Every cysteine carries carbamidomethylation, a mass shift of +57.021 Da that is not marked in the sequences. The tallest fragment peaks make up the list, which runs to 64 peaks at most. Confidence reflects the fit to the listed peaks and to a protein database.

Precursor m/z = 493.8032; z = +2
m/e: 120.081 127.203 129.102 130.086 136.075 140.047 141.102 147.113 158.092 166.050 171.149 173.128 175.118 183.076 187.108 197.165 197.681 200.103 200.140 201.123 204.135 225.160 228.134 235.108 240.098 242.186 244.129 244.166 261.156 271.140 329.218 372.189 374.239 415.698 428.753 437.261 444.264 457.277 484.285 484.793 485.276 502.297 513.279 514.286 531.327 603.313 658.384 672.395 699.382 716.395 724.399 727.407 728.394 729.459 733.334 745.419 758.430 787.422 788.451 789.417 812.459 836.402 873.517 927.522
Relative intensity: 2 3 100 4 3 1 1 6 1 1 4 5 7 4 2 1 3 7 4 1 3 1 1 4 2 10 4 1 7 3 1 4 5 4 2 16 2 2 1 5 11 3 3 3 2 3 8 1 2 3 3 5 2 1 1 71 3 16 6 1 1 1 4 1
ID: LKSGVQIGGK
Match probability: 0.99
Matched intensity: 71%
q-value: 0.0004
From protein: Transcription factor BTF3 (btf3l4, A0A2B4S7N0)
Protein's organism: Stylophora pistillata
Neutral mass: 985.592 Da
Stretches of unproven order: G4-V5
What each peak is: [(147.113, "y1"), (204.135, "y2"), (261.156, "y3"), (374.239, "y4"), (502.297, "y5"), (658.384, "y7"), (745.419, "y8"), (873.517, "y9"), (437.261, "y9 2+"), (242.186, "b2"), (329.218, "b3"), (129.102, "y1-H2O"), (130.086, "y1-NH3"), (187.108, "y2-NH3"), (244.129, "y3-NH3"), (485.276, "y5-NH3"), (727.407, "y8-H2O"), (728.394, "y8-NH3"), (428.753, "y9-NH3 2+"), (225.160, "b2-NH3"), (484.793, "prec-H2O 2+"), (200.140, "int VQ-CO"), (228.134, "int VQ"), (372.189, "int SGVQ")]

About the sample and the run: Material from Stylophora pistillata was analysed. Experimental condition: material: whole body tissue; treatment: seawater pCO2 ~480 ppm (control); time: 62 days; medium: seawater at 28 C; method: Q Exactive HF, label-free. For digestion, trypsin was used. Precursor fragmentation: HCD.